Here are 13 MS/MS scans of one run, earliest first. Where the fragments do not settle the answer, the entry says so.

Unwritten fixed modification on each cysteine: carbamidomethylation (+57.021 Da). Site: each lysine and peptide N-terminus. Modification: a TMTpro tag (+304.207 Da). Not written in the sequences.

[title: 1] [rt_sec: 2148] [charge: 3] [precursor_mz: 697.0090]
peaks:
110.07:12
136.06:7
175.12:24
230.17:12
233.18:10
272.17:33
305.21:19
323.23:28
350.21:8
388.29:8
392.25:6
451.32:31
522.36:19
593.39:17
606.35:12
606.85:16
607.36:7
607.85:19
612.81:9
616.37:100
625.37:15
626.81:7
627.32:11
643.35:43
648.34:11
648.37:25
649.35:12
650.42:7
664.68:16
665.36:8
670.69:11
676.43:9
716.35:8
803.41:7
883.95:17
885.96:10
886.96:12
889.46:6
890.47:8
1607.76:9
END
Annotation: y1 = 451.32, y2 = 522.36, y3 = 593.39, b1 = 392.25, y4-CH4SO = 676.43, intact tag = 305.21
Peptide candidates:
1. SRSESETS(+79.97)TM(+15.99)AAK, 0.25
2. SRSES(+79.97)ETSTM(+15.99)AAK, 0.20
3. SRSESET(+79.97)STM(+15.99)AAK, 0.15
4. SRSESETST(+79.97)M(+15.99)AAK, 0.10
These differ only in where the modification sits.

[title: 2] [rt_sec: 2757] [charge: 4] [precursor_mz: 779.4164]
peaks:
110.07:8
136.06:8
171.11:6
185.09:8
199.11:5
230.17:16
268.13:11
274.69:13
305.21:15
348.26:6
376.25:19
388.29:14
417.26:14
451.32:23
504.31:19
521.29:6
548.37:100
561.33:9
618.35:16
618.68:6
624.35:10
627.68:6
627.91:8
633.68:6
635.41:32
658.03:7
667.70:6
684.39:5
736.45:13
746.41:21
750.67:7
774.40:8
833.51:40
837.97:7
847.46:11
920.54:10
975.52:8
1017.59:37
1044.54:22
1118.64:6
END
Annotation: y1 = 451.32, y2 = 548.37, y2 2+ = 274.69, y3 = 635.41, y4 = 736.45, y5 = 833.51, y5 2+ = 417.26, y6 = 920.54, y7 = 1017.59, y8 = 1118.64, b1 = 376.25, b2 = 504.31, b3 = 561.33, b4 = 618.35, b5 = 746.41, b6 = 847.46, b7 = 975.52, b8-H3PO4 = 1044.54, b11-H3PO4 2+ = 837.97, a1 = 348.26, int PT-CO = 171.11, int PS = 185.09, int PT = 199.11, imm H = 110.07, intact tag = 305.21
Peptide candidates:
1. AQGGQTQS(+79.97)PTKSHTPSPTSPK, 0.90
2. AQGGQTQSPT(+79.97)KSHTPSPTSPK, 0.05
These differ only in where the modification sits.
Chemical formula: C112[13C]21H220N31[15N]6O45P | From protein: Adenylyl cyclase-associated protein 2 (CAP2, P40123)

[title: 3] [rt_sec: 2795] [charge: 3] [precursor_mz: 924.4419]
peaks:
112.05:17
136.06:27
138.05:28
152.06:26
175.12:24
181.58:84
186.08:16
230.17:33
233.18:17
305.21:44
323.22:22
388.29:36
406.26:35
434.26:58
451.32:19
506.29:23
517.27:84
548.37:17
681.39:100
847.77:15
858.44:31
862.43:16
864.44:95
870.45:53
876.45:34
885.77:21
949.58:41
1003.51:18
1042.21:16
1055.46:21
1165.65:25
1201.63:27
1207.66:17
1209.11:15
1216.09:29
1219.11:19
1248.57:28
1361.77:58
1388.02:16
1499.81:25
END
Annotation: y1 = 175.12, y5 = 517.27, y6 = 949.58, y8 = 1165.65, y10 = 1361.77, y10 2+ = 681.39, b1 = 434.26, b7 = 1055.46, y17-H3PO4 2+ = 1003.51, b6-CH4SO = 862.43, a1 = 406.26, intact tag = 305.21
Peptide candidates:
1. EM(+15.99)SGSNETSS(+79.97)PVSEKPSASR, 0.65
2. EM(+15.99)SGSNETS(+79.97)SPVSEKPSASR, 0.15
These differ only in where the modification sits.

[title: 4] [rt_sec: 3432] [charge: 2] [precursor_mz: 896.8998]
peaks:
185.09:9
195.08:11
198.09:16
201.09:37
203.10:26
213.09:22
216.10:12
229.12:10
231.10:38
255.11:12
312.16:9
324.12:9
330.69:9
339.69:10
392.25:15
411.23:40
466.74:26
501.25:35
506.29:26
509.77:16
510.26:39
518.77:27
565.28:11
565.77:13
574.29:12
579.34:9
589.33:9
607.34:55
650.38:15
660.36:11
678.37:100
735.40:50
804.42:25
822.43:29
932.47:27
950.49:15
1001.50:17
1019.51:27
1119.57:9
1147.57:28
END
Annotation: b1 = 392.25, b2 = 506.29, b3 = 607.34, b4 = 678.37, b5 = 735.40, b6 = 822.43, b7 = 950.49, y2-H2O = 201.09, b3-H2O = 589.33, b4-H2O = 660.36, b6-H2O = 804.42, b7-H2O = 932.47, b8-H3PO4 = 1019.51, b9-H3PO4 = 1147.57, a3 = 579.34, a4 = 650.38, int NT-H2O = 198.09, int ET-CO = 203.10, int ET-H2O = 213.09, int NT = 216.10, int VE = 229.12, int ET = 231.10
Peptide candidates:
1. SNTAGSQS(+79.97)QVETEA, 0.95
Chemical formula: C62[13C]7H115N18[15N]2O33P | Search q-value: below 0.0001 | From protein: Peptidyl-prolyl cis-trans isomerase FKBP4 (FKBP4, Q02790)

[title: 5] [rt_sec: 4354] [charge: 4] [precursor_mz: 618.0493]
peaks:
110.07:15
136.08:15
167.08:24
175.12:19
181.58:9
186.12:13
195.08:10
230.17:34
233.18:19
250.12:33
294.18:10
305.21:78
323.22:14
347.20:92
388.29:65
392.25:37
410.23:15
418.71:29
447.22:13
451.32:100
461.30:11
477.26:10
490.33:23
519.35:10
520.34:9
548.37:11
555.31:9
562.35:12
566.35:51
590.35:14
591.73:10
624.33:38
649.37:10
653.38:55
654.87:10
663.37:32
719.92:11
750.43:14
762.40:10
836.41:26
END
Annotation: y1 = 451.32, y2 = 566.35, y3 = 653.38, y4 = 750.43, b1 = 392.25, b2 = 555.31, y5-H3PO4 2+ = 410.23, b3-H3PO4 = 624.33, b5-H3PO4 = 836.41, b7-H3PO4 2+ = 663.37, imm Y = 136.08, intact tag = 305.21
Peptide candidates:
1. SYS(+79.97)PDGKES(+79.97)PSDK, 0.99
Chemical formula: C82[13C]21H166N18[15N]6O40P2 | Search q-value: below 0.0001 | From protein: Matrin-3 (MATR3, P43243)

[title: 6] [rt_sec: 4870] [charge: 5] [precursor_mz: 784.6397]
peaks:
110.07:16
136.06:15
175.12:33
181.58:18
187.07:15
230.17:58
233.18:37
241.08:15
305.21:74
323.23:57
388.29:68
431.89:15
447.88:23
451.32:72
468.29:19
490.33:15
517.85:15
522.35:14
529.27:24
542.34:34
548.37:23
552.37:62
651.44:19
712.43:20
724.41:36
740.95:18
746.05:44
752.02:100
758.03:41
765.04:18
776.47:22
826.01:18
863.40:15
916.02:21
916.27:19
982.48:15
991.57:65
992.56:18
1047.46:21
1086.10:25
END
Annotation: y1 = 451.32, y2 = 552.37, y3 = 651.44, y6 = 991.57, y8 2+ = 740.95, y9 2+ = 776.47, y10 2+ = 826.01, b3-H3PO4 2+ = 468.29, b11-H3PO4 2+ = 1086.10, parent-H3PO4 5+ = 765.04, intact tag = 305.21
Peptide candidates:
1. KES(+79.97)KEEETSIDVAGKPNEVTK, 0.60
2. KESKEEETS(+79.97)IDVAGKPNEVTK, 0.15
3. KESKEEET(+79.97)SIDVAGKPNEVTK, 0.10
These differ only in where the modification sits.
From protein: Monocarboxylate transporter 1 (SLC16A1, P53985)

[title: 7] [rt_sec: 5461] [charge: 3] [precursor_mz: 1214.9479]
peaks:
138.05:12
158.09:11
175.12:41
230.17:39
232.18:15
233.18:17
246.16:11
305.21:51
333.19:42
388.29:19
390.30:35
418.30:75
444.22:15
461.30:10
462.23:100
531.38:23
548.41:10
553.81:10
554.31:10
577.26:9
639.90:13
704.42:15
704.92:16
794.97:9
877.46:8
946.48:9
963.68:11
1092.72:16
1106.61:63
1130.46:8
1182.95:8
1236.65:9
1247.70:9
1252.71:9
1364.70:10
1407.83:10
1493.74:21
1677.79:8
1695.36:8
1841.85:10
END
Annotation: y1 = 175.12, y2 = 246.16, y3 = 333.19, y4 = 462.23, y5 = 577.26, y7 = 1106.61, y7 2+ = 553.81, y9 = 1364.70, y10 = 1493.74, b1 = 418.30, b2 = 531.38, b3 = 963.68, b4 = 1092.72, b6 2+ = 639.90, b7 = 1407.83, b7 2+ = 704.42, y1-NH3 = 158.09, y4-H2O = 444.22, y12-H3PO4 = 1677.79, a1 = 390.30, intact tag = 305.21, y7 2+ isotope = 554.31, b7 2+ isotope = 704.92
Peptide candidates:
1. LLKEGEEPTVYS(+79.97)DEEEPKDESAR, 0.70
2. LLKEGEEPT(+79.97)VYSDEEEPKDESAR, 0.25
These differ only in where the modification sits.
From protein: Membrane-associated progesterone receptor component 1 (PGRMC1, O00264)

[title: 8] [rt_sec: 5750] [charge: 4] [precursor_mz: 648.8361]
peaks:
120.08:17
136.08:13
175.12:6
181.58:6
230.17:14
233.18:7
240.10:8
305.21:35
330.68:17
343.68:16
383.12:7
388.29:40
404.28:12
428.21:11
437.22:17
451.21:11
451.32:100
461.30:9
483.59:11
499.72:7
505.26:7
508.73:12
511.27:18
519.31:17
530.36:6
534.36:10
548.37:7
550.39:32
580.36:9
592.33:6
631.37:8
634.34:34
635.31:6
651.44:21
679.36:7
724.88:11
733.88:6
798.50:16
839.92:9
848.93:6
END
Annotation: y1 = 451.32, y2 = 550.39, y3 = 651.44, y4 = 798.50, b1 = 404.28, b2 = 519.31, b3 = 634.34, b8-H3PO4 2+ = 733.88, b10-H3PO4 2+ = 848.93, int KT = 534.36, imm F = 120.08, intact tag = 305.21
Peptide candidates:
1. VDDSS(+79.97)EDKTEFTVK, 0.50
2. VDDS(+79.97)SEDKTEFTVK, 0.45
These differ only in where the modification sits.
From protein: Alanine--tRNA ligase, cytoplasmic (AARS1, P49588)

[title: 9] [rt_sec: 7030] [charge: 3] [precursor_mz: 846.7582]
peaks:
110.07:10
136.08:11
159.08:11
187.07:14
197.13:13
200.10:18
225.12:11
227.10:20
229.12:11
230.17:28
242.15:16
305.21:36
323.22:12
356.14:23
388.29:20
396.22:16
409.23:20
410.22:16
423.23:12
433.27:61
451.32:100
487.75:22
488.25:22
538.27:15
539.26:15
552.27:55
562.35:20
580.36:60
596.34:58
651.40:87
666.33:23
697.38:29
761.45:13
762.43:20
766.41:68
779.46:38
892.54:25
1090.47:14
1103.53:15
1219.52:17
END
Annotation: y1 = 451.32, y2 = 580.36, y3 = 651.40, y4 = 779.46, y5 = 892.54, b1 = 433.27, b2 = 596.34, b3 = 697.38, b6 = 1090.47, b7 = 1219.52, y2-H2O = 562.35, y4-H2O = 761.45, y4-NH3 = 762.43, b4-H3PO4 = 766.41, int DA-CO = 159.08, int DA = 187.07, int AQ = 200.10, int PE = 227.10, int ID = 229.12, int QL = 242.15, int PEE = 356.14, imm Y = 136.08, intact tag = 305.21
Peptide candidates:
1. QYTS(+79.97)PEEIDAQLQAEK, 0.99
Chemical formula: C95[13C]14H175N22[15N]4O40P | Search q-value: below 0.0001 | From protein: 28 kDa heat- and acid-stable phosphoprotein (PDAP1, Q13442)

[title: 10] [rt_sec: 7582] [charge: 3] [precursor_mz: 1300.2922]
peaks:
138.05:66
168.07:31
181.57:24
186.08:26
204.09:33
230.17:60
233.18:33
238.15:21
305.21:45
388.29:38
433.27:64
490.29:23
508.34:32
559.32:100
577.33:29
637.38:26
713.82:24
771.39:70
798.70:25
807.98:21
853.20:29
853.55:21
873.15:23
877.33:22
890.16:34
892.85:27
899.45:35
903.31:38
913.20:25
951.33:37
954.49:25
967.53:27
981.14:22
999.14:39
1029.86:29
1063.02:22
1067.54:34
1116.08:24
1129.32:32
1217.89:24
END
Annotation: y2 = 508.34, y3 = 637.38, b1 = 433.27, b2 = 490.29, b3-H3PO4 = 559.32, b5-H3PO4 = 771.39, b6-H3PO4 = 899.45, intact tag = 305.21
Peptide candidates:
1. QGS(+79.97)PDQVS(+79.97)PVSEMTSTSLYQDKQEGK, 0.70
2. QGS(+79.97)PDQVSPVSEMTSTSLY(+79.97)QDKQEGK, 0.05
These differ only in where the modification sits.

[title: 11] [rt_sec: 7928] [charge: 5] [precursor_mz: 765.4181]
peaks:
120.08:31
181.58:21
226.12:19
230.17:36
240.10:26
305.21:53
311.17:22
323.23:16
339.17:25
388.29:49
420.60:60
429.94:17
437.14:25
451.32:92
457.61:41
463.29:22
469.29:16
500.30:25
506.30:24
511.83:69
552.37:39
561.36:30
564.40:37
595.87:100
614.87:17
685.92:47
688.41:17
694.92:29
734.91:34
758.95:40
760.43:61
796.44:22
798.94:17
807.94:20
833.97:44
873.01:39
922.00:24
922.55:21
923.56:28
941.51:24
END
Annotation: y1 = 451.32, y2 = 552.37, y4 = 796.44, y5 2+ = 614.87, y6 2+ = 688.41, y8 2+ = 760.43, y9 2+ = 833.97, y11 2+ = 941.51, b4 2+ = 511.83, b5 2+ = 561.36, b9 2+ = 807.94, b11 2+ = 922.00, b6-H3PO4 2+ = 595.87, b8-H3PO4 2+ = 694.92, b8-H2O 2+ = 734.91, b9-H3PO4 2+ = 758.95, b9-H2O 2+ = 798.94, b11-H3PO4 2+ = 873.01, imm F = 120.08, intact tag = 305.21
Peptide candidates:
1. KLGDVS(+79.97)PTQIDVSQFGSFKEDTK, 0.98
Chemical formula: C143[13C]28H277N32[15N]8O54P | From protein: Microtubule-associated protein 1B (MAP1B, P46821)

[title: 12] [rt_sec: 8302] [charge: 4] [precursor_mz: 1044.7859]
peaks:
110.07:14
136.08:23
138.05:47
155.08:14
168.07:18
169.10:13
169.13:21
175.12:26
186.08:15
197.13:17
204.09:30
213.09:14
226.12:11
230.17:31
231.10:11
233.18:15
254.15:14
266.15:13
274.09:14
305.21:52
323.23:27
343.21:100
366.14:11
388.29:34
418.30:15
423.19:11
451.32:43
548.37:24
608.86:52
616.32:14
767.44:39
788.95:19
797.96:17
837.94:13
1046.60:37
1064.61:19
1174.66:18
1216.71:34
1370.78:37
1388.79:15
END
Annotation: y1 = 175.12, y3 = 343.21, y7 = 767.44, b1 = 418.30, b11 3+ = 616.32, y10-H3PO4 = 1046.60, y12-H3PO4 = 1174.66, y14-H3PO4 = 1370.78, b5-H3PO4 = 1216.71, b5-H3PO4 2+ = 608.86, b9-H3PO4 2+ = 797.96, b9-H2O 2+ = 837.94, int PG = 155.08, int AP = 169.10, int PV-CO = 169.13, int PV = 197.13, int DP = 213.09, int GAP = 226.12, int PVG = 254.15, imm H = 110.07, imm Y = 136.08, intact tag = 305.21
Peptide candidates:
1. IHCKS(+79.97)PPPSPGPLGYSSVGTPVGAPLS(+79.97)PVLDPAR, 0.85
Chemical formula: C169[13C]14H295N43[15N]4O57P2S | From protein: Zinc finger protein ZIC 5 (ZIC5, Q96T25)

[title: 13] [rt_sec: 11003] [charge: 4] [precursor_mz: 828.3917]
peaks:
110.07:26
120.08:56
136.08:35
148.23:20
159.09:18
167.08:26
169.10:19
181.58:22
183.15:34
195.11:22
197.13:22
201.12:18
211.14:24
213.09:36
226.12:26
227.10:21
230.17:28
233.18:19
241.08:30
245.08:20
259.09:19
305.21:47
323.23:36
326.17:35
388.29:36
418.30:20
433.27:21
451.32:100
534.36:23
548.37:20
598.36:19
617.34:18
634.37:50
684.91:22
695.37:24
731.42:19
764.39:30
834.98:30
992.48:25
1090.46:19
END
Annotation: y1 = 451.32, y2 = 598.36, b1 = 433.27, b3 = 695.37, b6 = 1090.46, y2-CH4SO = 534.36, b4-H3PO4 = 764.39, b6-H3PO4 = 992.48, int PLD = 326.17, imm F = 120.08, intact tag = 305.21
Peptide candidates:
1. QFDS(+79.97)PMPS(+79.97)PFQGGSFTLPLDVM(+15.99)K, 0.75
2. QFDS(+79.97)PMPSPFQGGS(+79.97)FTLPLDVM(+15.99)K, 0.10
3. QFDS(+79.97)PMPSPFQGGSFT(+79.97)LPLDVM(+15.99)K, 0.05
These differ only in where the modification sits.
From protein: Microtubule-associated protein 2 (MAP2, P11137)

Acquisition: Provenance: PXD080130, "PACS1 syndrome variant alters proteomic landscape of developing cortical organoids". The sample under study is from Homo sapiens. Sample details: material: cortical organoids. Protease for the digest: trypsin. Spectra were recorded on Orbitrap Fusion Lumos using HCD fragmentation.